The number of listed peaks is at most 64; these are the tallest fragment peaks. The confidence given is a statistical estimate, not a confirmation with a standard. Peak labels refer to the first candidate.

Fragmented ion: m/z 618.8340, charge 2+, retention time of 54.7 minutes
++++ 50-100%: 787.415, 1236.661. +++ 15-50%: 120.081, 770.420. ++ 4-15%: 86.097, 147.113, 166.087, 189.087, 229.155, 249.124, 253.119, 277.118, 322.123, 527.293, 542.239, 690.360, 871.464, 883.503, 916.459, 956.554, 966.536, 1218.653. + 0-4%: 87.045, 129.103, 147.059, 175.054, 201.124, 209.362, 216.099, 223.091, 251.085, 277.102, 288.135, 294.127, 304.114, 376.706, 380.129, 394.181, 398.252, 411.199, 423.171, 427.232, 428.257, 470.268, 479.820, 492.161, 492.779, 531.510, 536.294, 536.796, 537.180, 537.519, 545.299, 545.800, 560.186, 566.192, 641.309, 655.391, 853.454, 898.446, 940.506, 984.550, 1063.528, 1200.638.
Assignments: y1 +F (166.09); y2 +S (253.12); b3 +RQI (398.25); b4 +E (527.29); b5 +K (655.39); b6 +D (770.42); b7 +I (883.50); b8 +T (984.55); b8++ (492.78); b9++ +S (536.29); y9-NH3 (1063.53); b6-H2O++ (376.71); b8-H2O (966.54); a8 (956.55); p (1236.66); Imm-L/I (86.10); Imm-F (120.08)
First choice: RQIEKDITSF 99%
PTMs: none
Elemental formula: C54H89N15O18
Bond coverage: 7 of 9
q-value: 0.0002
Protein's organism: Homo sapiens
Observed mass: 1235.653 Da
Residues whose order the peaks leave open: R1-I3
Probable second peptide in the scan: ACFEPANQMVK (2+), giving y1 (147.11); b2 (175.05); b3 (322.12); y6 (690.36); y7 (787.42); y8 (916.46)

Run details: Sample: Homo sapiens. Sample conditions: material: ovarian tumor tissue; clinical group: high-grade serous ovarian carcinoma; extract: MHC class I immunoprecipitated peptides (W6/32). Protease digestion: not performed. Data acquired on Q Exactive HF.